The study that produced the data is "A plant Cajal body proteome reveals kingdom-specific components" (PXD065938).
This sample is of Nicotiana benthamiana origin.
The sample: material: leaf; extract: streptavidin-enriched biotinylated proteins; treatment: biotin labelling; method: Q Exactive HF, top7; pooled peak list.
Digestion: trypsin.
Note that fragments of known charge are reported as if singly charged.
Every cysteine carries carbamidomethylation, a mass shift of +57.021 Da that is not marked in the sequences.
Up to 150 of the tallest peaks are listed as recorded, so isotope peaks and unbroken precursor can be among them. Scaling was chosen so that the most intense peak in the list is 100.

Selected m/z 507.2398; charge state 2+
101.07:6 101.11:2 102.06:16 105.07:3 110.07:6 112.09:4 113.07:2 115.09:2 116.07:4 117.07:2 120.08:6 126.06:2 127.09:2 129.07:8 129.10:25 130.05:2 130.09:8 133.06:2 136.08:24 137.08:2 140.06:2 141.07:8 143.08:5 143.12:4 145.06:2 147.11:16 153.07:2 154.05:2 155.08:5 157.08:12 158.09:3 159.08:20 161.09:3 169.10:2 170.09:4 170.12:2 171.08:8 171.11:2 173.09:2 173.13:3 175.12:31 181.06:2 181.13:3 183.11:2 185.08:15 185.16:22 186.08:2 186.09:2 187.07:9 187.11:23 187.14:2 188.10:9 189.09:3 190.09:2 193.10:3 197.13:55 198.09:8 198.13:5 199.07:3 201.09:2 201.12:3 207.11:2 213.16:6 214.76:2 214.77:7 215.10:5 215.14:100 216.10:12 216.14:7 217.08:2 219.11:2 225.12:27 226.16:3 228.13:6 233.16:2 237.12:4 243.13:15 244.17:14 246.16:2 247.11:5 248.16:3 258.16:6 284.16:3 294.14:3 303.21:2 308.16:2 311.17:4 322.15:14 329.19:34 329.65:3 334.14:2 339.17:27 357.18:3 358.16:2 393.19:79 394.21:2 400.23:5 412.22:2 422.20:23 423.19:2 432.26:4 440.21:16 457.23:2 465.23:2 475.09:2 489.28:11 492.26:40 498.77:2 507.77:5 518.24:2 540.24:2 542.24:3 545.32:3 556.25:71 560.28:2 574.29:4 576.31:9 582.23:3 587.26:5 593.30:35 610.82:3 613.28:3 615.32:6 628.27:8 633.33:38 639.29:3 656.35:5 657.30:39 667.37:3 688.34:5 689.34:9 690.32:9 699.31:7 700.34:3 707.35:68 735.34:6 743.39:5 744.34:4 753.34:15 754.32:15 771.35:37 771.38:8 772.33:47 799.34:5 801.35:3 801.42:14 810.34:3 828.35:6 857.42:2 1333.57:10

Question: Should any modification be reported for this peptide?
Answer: Yes, the peptide has oxidation on M7.

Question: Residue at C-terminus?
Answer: Arginine, written R.

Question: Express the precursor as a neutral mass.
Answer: Mass (neutral) 1012.465 Da, computed as (m/z − 1.00728) × 2.

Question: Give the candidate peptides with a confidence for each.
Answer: ELNTYAM(ox)R
Confidence: very strong

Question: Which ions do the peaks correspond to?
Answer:
  102.06 a1
  112.09 imm R-NH3
  136.08 imm Y
  137.08 imm Y 13C
  158.09 y1-NH3
  175.12 y1
  215.14 a2
  216.14 a2 13C
  225.12 b2-H2O
  243.13 b2
  258.16 y2-CH4SO
  322.15 y2
  329.19 y3-CH4SO
  339.17 b3-H2O
  357.18 b3
  393.19 y3
  440.21 b4-H2O
  492.26 y4-CH4SO
  556.25 y4
  593.30 y5-CH4SO
  639.29 y5-H2O
  657.30 y5
  707.35 y6-CH4SO
  753.34 y6-H2O
  754.32 y6-NH3
  771.35 y6

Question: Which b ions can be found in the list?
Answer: b2 and b3.

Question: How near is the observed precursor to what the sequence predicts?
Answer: With a calculated m/z of 507.2397, the error comes to +0.3 ppm.

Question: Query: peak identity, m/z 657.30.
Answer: It is y5 at m/z 657.30: the last 5 residues (TYAMR), charge 1+.

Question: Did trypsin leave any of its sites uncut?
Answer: Missed cleavages: none.